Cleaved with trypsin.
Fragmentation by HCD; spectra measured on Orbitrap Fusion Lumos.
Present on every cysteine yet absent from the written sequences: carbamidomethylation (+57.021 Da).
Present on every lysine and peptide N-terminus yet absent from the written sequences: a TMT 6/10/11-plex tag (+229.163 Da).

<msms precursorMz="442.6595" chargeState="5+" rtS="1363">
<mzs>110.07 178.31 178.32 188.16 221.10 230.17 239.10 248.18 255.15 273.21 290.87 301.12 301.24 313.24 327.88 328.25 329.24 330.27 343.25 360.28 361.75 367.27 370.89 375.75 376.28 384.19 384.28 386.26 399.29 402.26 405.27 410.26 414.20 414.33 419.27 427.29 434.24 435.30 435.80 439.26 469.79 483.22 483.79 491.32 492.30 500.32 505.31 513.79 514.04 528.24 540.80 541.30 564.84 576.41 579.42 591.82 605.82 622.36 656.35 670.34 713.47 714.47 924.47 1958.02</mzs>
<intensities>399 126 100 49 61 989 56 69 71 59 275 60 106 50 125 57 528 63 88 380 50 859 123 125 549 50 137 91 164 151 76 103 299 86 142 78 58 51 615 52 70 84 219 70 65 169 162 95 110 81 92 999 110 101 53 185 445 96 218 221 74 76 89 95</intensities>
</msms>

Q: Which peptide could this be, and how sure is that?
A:
1) YKSEDEEHKK	near certain, 99%

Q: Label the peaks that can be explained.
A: 110.07 immonium H, 230.17 tag ion, 290.87 y3+++, 367.27 y2++, 375.75 b2++, 376.28 y1, 410.26 b3-H2O++, 419.27 b3++, 427.29 y3-NH3++, 435.80 y3++, 439.26 parent-NH3^5, 483.79 b4++, 491.32 y4-H2O++, 500.32 y4++, 541.30 b5++, 564.84 y5++, 605.82 b6++, 622.36 y6++, 670.34 b7++